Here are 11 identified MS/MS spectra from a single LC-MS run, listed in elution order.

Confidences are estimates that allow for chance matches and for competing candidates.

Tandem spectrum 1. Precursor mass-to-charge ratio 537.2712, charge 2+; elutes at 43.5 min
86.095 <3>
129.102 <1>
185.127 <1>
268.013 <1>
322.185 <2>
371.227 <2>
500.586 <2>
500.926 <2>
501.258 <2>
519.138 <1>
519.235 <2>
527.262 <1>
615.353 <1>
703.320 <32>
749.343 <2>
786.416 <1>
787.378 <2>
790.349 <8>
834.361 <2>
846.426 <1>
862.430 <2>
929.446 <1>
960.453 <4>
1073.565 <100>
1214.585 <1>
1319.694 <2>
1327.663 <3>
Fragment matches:
- 519.235: y4
- 703.320: y6
- 790.349: y7
- 960.453: y9
- 371.227: b4
- 86.095: Imm-L/I
Peptide candidates:
#1 IGLSPSPC(cam)SR - fairly high

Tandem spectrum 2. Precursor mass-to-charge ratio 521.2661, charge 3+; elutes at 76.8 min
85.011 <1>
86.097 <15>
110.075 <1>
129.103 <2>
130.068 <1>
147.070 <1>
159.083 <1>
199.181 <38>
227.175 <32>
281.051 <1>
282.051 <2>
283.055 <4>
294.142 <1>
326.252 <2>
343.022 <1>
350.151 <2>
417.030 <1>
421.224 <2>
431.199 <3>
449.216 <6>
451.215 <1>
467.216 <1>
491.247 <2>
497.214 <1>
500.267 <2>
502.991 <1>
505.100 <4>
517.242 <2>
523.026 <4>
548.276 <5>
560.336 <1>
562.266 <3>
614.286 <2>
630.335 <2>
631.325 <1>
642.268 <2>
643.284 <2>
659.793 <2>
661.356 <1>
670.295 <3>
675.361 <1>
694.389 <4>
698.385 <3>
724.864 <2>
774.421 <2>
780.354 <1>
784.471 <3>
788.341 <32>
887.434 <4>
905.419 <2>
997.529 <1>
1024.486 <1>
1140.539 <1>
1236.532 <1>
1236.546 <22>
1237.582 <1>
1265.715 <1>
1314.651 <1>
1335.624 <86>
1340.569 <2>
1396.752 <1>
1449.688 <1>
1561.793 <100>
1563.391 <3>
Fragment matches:
- 294.142: y2
- 431.199: y3
- 788.341: y6
- 1024.486: y8
- 1236.546: y10
- 1335.624: y11
- 724.864: y12²⁺
- 227.175: b2
- 659.793: y11-NH3²⁺
- 199.181: a2
- 1561.793: parent
- 449.216: internal VPDH
- 642.268: internal PEMHF
- 86.097: Imm-L/I
Peptide candidates:
#1 LIVPDHVPEMHFQ - high

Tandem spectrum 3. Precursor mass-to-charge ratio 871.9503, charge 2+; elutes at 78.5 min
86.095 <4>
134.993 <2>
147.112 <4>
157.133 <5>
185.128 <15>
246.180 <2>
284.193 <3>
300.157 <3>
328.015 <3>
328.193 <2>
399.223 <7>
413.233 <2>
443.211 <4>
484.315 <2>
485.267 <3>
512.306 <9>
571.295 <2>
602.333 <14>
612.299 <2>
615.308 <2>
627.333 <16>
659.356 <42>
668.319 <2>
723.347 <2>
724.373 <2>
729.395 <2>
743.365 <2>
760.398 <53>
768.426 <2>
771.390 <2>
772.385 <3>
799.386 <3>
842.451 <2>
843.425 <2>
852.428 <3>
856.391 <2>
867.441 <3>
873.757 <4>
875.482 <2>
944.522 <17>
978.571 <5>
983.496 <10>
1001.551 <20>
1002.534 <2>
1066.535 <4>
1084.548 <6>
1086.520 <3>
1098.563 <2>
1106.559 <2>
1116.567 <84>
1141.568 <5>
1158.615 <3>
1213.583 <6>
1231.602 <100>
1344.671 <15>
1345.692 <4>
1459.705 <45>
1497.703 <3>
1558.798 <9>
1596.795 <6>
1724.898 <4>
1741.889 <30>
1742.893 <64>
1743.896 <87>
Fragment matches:
- 147.112: y1
- 246.180: y2
- 1002.534: y10
- 1116.567: y11
- 1231.602: y12
- 1344.671: y13
- 1459.705: y14
- 1558.798: y15
- 185.128: b2
- 284.193: b3
- 399.223: b4
- 512.306: b5
- 627.333: b6
- 1497.703: b15
- 1596.795: b16
- 743.365: y7-H2O
- 1098.563: y11-H2O
- 1213.583: y12-H2O
- 771.390: y15-NH3²⁺
- 1066.535: b11-NH3
- 157.133: a2
- 484.315: a5
- 1742.893: parent
- 443.211: internal VDLD
- 86.095: Imm-L/I
- 1743.896: parent isotope
Peptide candidates:
#1 ALVDLDNGALTGPEMVK - high

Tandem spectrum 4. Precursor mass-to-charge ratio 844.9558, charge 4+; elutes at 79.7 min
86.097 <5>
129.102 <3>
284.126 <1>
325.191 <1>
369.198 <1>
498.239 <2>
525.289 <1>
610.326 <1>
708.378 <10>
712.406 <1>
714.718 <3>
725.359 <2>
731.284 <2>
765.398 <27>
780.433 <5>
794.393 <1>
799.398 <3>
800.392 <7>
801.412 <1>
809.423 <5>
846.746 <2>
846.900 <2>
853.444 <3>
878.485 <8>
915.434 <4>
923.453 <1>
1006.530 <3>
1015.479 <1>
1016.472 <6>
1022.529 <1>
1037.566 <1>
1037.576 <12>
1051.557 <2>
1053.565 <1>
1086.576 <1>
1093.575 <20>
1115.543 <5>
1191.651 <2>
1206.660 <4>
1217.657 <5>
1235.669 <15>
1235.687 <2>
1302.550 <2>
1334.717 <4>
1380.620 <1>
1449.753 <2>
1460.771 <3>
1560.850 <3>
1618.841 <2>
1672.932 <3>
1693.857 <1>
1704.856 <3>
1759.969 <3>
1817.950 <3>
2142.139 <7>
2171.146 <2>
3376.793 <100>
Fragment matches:
- 369.198: y3
- 498.239: y4
- 708.378: y6
- 765.398: y7
- 878.485: y8
- 1006.530: y9
- 1093.575: y10
- 2142.139: y22
- 714.718: y22³⁺
- 712.406: b7
- 1037.576: b10
- 1235.669: b12
- 1460.771: b15
- 525.289: b16³⁺
- 1217.657: b12-H2O
- 3376.793: parent
- 86.097: Imm-L/I
Peptide candidates:
#1 ALKDGARPLDPTPGAILSPADGAVSQLGPIEHGR - fairly high

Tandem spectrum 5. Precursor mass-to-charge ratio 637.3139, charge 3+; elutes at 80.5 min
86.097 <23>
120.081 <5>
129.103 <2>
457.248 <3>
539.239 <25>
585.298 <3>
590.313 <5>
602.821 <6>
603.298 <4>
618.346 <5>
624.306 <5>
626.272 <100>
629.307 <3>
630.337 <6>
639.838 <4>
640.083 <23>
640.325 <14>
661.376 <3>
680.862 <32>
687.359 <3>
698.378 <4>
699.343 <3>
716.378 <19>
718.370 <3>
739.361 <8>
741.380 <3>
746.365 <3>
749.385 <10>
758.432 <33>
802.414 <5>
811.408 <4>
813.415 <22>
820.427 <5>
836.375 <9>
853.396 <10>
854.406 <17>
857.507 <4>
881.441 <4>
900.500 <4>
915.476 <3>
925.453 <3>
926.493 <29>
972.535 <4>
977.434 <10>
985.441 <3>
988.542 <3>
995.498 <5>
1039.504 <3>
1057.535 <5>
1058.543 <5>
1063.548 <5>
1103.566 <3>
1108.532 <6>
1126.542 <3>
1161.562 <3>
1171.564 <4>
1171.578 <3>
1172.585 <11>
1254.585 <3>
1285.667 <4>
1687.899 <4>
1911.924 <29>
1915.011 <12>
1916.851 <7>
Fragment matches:
- 539.239: y4
- 626.272: y5
- 739.361: y6
- 853.396: y7
- 585.298: b5
- 698.378: b6
- 813.415: b7
- 926.493: b8
- 1057.535: b9
- 1171.578: b10
- 836.375: y7-NH3
- 86.097: Imm-L/I
- 120.081: Imm-F
- 1058.543: b9 isotope
Peptide candidates:
#1 KDVQNIDLMNLSGFC(cam)R - high

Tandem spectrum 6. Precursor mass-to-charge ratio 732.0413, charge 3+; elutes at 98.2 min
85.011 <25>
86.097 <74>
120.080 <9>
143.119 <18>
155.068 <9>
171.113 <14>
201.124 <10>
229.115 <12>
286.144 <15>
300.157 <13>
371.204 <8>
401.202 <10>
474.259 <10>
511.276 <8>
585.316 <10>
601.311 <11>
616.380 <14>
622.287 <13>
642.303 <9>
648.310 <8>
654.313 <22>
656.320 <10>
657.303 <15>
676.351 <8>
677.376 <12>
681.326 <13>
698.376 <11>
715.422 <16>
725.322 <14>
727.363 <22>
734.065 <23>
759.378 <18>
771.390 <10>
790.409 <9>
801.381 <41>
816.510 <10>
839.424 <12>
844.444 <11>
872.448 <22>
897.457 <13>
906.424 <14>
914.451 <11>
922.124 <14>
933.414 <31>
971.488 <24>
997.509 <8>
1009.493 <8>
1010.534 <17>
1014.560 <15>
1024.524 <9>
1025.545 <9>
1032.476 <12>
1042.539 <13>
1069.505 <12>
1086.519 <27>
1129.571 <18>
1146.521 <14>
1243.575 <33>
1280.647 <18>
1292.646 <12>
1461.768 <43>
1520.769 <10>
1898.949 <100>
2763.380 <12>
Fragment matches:
- 654.313: y6
- 801.381: y7
- 914.451: y8
- 971.488: y9
- 1086.519: y10
- 897.457: y18²⁺
- 401.202: b4
- 585.316: b6
- 1280.647: b14
- 1069.505: y10-NH3
- 1520.769: y15-H2O
- 1024.524: y21-NH3²⁺
- 86.097: Imm-L/I
- 120.080: Imm-F
Peptide candidates:
#1 ETGIALAANPGIDGLFFTGSSR - fairly high

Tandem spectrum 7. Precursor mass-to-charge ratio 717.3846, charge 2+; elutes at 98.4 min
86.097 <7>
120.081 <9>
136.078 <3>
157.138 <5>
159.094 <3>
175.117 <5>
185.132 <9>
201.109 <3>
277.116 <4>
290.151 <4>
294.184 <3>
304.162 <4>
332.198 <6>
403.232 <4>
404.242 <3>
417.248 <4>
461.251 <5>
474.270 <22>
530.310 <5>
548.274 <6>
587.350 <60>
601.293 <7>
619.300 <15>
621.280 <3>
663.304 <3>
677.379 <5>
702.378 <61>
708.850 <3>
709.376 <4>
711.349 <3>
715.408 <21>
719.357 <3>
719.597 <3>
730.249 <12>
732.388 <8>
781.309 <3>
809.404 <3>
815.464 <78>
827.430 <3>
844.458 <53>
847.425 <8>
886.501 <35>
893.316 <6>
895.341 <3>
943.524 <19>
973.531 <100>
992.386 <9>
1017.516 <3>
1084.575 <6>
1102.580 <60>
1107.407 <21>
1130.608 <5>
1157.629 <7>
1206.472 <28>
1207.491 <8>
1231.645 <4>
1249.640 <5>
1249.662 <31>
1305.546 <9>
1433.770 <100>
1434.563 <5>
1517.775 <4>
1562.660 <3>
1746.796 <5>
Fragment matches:
- 175.117: y1
- 304.162: y2
- 417.248: y3
- 587.350: y5
- 702.378: y6
- 815.464: y7
- 886.501: y8
- 973.531: y9
- 1102.580: y10
- 1249.640: y11
- 185.132: b2
- 332.198: b3
- 548.274: b5
- 619.300: b6
- 732.388: b7
- 847.425: b8
- 1017.516: b10
- 1130.608: b11
- 1084.575: y10-H2O
- 1231.645: y11-H2O
- 601.293: b6-H2O
- 1433.770: parent
- 86.097: Imm-L/I
- 120.081: Imm-F
Peptide candidates:
#1 ALFESAIDGLLER - high
Likely co-fragmented peptide: YYGGC(cam)EYVDVVEQLAIDR/3 at m/z 717.00, with y3 403.232, y4 474.270, y6 715.408, b6 730.249, y7 844.458, b7 893.316, y8 943.524, b8 992.386, b9 1107.407, b10 1206.472, b11 1305.546

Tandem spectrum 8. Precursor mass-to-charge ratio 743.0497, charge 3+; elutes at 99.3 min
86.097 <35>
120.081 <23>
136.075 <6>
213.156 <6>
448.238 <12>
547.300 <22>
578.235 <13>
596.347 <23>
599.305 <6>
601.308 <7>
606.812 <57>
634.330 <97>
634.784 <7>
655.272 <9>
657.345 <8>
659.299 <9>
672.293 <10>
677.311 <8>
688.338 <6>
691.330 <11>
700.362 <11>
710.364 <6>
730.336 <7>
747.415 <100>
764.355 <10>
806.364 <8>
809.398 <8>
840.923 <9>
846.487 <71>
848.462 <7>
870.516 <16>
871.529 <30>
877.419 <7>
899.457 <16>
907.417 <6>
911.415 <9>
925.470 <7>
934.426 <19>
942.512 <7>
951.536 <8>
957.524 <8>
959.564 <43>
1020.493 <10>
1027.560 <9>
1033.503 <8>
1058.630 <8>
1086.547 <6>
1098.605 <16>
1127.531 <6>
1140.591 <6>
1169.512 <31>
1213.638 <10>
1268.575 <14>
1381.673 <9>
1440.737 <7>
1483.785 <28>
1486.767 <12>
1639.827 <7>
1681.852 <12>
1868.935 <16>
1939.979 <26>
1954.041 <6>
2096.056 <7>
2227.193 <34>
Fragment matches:
- 448.238: y3
- 547.300: y4
- 634.330: y5
- 747.415: y6
- 846.487: y7
- 959.564: y8
- 1058.630: y9
- 700.362: y19³⁺
- 672.293: b6
- 911.415: b9
- 1169.512: b11
- 1268.575: b12
- 1381.673: b13
- 655.272: b6-NH3
- 86.097: Imm-L/I
Peptide candidates:
#1 QSVNDQPAAEEVLVISVIC(cam)R - fairly high

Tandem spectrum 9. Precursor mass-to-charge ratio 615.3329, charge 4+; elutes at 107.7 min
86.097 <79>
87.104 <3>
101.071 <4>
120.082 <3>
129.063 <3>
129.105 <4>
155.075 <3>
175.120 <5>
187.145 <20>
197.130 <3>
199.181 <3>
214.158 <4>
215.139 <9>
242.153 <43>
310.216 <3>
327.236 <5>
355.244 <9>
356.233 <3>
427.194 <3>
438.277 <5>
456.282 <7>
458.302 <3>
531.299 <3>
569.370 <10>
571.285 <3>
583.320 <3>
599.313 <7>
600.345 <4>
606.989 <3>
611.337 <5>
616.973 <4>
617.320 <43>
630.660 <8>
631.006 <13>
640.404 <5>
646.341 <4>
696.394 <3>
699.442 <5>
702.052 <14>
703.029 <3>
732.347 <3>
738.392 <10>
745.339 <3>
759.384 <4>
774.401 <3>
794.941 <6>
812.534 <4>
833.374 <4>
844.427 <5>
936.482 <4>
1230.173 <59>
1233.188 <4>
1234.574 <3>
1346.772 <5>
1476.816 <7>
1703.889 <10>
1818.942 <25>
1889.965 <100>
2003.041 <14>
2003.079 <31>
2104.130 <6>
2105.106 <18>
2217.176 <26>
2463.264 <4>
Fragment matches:
- 175.120: y1
- 531.299: y9²⁺
- 1346.772: y12
- 738.392: y13²⁺
- 794.941: y14²⁺
- 1703.889: y15
- 1818.942: y16
- 606.989: y16³⁺
- 1889.965: y17
- 630.660: y17³⁺
- 2003.041: y18
- 2104.130: y19
- 2217.176: y20
- 583.320: y21⁴⁺
- 242.153: b3
- 456.282: b5
- 569.370: b6
- 640.404: b7
- 844.427: y7-H2O
- 936.482: y17-H2O²⁺
- 438.277: b5-H2O
- 101.071: a2
- 214.158: a3
- 187.145: internal IT-CO
- 197.130: internal IT-H2O
- 215.139: internal IT
- 86.097: Imm-L/I
Peptide candidates:
#1 GAIITLADDIEATLKASEISRDR - fairly high

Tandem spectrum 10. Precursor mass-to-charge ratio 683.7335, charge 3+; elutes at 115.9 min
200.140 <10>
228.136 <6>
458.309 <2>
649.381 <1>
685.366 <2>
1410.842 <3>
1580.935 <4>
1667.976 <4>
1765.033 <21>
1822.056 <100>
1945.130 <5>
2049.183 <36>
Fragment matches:
- 458.309: y4
- 649.381: y11²⁺
- 1410.842: y12
- 1580.935: y14
- 1667.976: y15
- 1765.033: y16
- 1822.056: y17
- 228.136: b2
- 200.140: a2
- 2049.183: parent
Peptide candidates:
#1 NIGPSGILVNIIREDLLGR - fairly high

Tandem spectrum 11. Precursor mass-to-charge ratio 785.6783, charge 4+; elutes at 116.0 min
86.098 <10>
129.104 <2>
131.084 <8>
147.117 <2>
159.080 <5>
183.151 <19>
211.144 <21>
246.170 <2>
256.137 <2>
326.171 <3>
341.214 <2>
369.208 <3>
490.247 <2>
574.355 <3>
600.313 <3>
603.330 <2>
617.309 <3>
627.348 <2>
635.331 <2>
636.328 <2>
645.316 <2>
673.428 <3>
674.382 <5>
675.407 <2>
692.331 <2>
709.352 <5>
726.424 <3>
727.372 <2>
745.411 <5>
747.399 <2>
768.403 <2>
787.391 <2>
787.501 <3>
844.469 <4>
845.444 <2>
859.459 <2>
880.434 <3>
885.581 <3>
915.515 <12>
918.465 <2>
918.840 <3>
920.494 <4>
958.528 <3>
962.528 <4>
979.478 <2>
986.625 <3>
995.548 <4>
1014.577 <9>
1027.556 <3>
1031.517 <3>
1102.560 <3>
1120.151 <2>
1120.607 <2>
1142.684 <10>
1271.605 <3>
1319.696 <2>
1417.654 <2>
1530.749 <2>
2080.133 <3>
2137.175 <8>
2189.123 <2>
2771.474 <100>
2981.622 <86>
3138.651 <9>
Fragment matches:
- 490.247: y4
- 603.330: y5
- 674.382: y6
- 745.411: y7
- 844.469: y8
- 915.515: y9
- 1014.577: y10
- 1142.684: y11
- 2080.133: y20
- 2137.175: y21
- 2771.474: y27
- 2981.622: y29
- 369.208: b4
- 747.399: b8-H2O
- 183.151: internal PL-CO
- 211.144: internal PL
- 326.171: internal PVE
- 86.098: Imm-L/I
Peptide candidates:
#1 SAPLPVEAHTGPELAGEELVKVAVAALEDVK - fairly high
Likely co-fragmented peptide: QASGAVLVTVDDDVTVLVTVVGAK/3 at m/z 786.11, with y6 574.355, b7 627.348, y10 986.625, b13 1271.605

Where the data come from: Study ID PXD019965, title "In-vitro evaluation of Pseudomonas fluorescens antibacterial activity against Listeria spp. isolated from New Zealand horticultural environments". The biological material was derived from Pseudomonas fluorescens. Experimental condition: material: cells; medium: BHI broth; time: 24 h growth; extract: whole-cell lysate, tryptic digest. Digestion: trypsin. The mass spectrometer was TripleTOF 6600.